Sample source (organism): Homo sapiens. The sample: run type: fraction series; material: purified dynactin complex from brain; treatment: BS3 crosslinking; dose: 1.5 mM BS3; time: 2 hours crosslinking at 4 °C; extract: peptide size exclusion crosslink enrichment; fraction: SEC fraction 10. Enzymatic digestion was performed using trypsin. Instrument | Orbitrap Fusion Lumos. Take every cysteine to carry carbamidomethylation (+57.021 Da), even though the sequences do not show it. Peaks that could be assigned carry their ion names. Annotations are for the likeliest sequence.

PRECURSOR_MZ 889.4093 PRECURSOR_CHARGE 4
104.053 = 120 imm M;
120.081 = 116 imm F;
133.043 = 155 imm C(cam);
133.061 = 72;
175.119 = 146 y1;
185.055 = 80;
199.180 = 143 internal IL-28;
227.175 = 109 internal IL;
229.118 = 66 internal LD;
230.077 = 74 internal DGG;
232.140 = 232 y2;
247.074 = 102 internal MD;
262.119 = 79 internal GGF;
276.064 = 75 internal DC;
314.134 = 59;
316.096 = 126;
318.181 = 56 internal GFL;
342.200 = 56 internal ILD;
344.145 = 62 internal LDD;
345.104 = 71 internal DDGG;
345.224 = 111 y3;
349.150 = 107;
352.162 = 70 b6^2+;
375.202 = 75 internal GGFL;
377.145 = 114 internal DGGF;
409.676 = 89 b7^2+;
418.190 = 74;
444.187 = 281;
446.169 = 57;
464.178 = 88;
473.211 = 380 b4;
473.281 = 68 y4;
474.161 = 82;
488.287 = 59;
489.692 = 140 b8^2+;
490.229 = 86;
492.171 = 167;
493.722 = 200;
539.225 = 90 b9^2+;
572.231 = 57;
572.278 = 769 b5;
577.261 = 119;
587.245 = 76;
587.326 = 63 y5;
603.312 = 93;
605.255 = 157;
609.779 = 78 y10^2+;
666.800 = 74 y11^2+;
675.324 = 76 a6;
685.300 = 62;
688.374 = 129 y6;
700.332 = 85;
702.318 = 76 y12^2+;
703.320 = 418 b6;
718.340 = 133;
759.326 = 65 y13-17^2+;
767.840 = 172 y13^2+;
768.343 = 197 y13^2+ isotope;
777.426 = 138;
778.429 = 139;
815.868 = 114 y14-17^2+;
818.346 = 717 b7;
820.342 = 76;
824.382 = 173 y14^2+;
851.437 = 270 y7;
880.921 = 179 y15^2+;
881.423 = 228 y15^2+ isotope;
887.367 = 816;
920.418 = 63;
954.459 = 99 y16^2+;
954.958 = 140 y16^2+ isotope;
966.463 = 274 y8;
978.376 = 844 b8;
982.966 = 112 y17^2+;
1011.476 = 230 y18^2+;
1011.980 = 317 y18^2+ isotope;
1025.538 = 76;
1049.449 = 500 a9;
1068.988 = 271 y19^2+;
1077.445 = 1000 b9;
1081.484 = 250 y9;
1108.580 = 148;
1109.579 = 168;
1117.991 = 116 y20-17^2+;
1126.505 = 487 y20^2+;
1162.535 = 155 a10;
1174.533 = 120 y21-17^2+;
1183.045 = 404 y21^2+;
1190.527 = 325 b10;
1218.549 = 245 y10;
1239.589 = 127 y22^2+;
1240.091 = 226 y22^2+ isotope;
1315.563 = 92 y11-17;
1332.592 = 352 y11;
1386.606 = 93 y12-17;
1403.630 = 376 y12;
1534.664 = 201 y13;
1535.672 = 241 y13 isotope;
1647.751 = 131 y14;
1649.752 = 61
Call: RNSDVMDCVILDDGGFLLMANHDDYTNQIGR (prob. 99%)
Modifications: only the fixed ones
Chemical formula: C148H232N44O52S3
Theoretical neutral mass: 3553.6024 Da
Backbone bonds with an ion: 27 of 30
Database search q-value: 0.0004
From protein: Voltage-dependent calcium channel subunit alpha-2/delta-1 (CACNA2D1, P54289)
Species: Homo sapiens
Precursor neutral mass: 3553.608 Da